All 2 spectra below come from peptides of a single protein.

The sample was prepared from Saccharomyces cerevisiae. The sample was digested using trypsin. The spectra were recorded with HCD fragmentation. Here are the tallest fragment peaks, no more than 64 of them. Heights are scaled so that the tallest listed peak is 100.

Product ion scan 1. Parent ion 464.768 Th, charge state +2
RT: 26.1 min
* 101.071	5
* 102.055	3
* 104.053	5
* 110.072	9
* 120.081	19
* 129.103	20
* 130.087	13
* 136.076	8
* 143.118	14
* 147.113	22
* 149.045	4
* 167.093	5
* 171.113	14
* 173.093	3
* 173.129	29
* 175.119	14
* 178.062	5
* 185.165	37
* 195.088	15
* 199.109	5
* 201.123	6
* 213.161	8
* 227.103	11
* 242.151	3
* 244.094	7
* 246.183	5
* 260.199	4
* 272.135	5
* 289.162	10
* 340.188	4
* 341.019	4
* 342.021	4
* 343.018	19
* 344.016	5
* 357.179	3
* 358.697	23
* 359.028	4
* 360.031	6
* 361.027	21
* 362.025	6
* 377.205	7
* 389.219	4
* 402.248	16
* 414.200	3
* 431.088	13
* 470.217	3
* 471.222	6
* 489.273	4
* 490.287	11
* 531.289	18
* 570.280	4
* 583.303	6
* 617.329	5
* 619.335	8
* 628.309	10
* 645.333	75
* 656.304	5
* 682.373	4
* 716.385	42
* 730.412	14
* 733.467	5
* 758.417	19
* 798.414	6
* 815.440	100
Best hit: IGINEINR [99%]
Fragment annotation: {"102.055": "imm(E)", "143.118": "a2", "171.113": "b2", "175.119": "y1", "272.135": "y2-NH3", "289.162": "y2", "357.179": "internal INE", "402.248": "y3", "414.200": "internal GINE", "471.222": "internal NEIN", "531.289": "y4", "628.309": "y5-NH3", "645.333": "y5", "758.417": "y6", "798.414": "y7-NH3", "815.440": "y7"}

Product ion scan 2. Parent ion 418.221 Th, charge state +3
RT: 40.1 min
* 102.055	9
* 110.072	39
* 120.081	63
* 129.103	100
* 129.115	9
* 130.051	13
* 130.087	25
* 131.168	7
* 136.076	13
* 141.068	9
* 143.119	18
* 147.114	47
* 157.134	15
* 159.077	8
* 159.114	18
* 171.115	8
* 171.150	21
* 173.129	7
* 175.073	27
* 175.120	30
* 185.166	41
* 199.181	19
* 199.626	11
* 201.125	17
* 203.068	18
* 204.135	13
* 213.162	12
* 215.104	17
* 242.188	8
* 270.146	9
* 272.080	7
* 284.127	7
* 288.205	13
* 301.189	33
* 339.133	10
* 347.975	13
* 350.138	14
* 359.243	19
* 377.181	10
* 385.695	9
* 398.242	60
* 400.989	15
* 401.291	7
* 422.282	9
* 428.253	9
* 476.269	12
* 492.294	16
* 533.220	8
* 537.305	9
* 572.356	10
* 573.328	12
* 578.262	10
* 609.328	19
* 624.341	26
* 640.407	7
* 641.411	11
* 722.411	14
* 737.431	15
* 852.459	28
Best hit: DSVVDLSDFKK [99%]
Fragment annotation: {"120.081": "imm(F)", "129.103": "y1-H2O", "130.087": "y1-NH3", "147.114": "y1", "175.073": "a2", "203.068": "b2", "284.127": "b3-H2O", "350.138": "internal SDF", "422.282": "y3", "476.269": "y8++", "537.305": "y4", "624.341": "y5", "737.431": "y6", "852.459": "y7"}

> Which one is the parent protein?
Truncated non-functional calcium-binding mitochondrial carrier SAL1-1 (SAL1, D6W196).

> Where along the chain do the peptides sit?
DSVVDLSDFKK (66-76), IGINEINR (100-107).

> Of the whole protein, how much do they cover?
A total of 19 of 494 residues (4%).